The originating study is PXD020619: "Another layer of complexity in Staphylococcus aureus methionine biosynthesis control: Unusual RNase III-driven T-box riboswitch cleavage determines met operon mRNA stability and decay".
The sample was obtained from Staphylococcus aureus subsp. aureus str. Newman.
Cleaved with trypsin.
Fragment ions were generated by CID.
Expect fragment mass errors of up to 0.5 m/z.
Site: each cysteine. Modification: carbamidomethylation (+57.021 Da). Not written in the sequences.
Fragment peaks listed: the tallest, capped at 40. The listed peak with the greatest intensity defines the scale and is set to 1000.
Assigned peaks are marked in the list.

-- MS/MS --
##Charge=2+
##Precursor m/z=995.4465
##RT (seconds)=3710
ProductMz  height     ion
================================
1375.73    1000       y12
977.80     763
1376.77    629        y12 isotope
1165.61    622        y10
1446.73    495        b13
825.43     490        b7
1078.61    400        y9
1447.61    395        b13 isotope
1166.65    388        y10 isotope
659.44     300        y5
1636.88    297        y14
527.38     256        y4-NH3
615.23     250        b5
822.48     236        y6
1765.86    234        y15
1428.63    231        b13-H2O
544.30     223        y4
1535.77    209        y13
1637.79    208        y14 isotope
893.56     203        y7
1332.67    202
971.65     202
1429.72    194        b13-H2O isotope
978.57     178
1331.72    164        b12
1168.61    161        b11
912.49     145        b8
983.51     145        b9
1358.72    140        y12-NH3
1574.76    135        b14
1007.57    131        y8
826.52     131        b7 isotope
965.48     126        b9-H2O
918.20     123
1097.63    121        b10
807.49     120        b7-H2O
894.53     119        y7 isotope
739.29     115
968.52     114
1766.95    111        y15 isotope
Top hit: HSETCPISANAYDQFNK(+8.01) 99%
Modified residues: a heavy SILAC label on K17; Elemental formula: C78[13C]6H124N22[15N]2O30S; Mass error: +0.3 ppm; Source protein: Uncharacterized protein (NWMN_0710, A0A0H3K7K9); Residues: 26-42; Protein's organism: Staphylococcus aureus; Measured neutral mass: 1988.878 Da